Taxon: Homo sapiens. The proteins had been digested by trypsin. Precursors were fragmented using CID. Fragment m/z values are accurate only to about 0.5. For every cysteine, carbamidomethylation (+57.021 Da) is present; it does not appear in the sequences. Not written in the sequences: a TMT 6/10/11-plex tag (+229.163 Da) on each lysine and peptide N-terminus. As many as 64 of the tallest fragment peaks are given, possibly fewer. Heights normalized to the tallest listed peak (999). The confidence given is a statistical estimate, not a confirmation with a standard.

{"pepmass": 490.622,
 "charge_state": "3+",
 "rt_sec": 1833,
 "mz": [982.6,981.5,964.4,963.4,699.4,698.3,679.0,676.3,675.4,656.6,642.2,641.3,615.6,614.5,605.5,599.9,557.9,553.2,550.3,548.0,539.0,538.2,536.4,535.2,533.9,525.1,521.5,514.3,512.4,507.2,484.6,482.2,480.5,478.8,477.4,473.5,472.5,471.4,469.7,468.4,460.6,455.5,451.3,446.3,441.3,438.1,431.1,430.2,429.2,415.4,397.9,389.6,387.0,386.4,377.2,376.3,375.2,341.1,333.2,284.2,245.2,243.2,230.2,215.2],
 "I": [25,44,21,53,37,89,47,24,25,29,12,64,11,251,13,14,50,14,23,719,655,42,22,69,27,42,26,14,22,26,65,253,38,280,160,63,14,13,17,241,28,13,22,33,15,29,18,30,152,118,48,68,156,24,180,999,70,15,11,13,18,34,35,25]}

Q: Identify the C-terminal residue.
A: Lysine, i.e. K.

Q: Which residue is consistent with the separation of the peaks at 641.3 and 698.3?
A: The distance between the peaks is 57.0, which fits the residue mass of glycine (G), 57.0.

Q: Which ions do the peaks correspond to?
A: y1 = 376.3, y3 = 675.4, y4++ = 387.0, y5++ = 415.4, b2 = 429.2, b4 = 641.3, b5 = 698.3, b7 = 981.5, b8++ = 548.0, b7-H2O++ = 482.2, b8-H2O++ = 539.0, y1 isotope = 377.2, b2 isotope = 430.2, b4 isotope = 642.2, b5 isotope = 699.4, b7 isotope = 982.6

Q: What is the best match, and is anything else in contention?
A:
  AQPDGPWLK [very strong]

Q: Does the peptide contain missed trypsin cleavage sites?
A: None.

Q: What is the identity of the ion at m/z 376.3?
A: Identity of m/z 376.3: y1 - the last residue (K), charge 1+.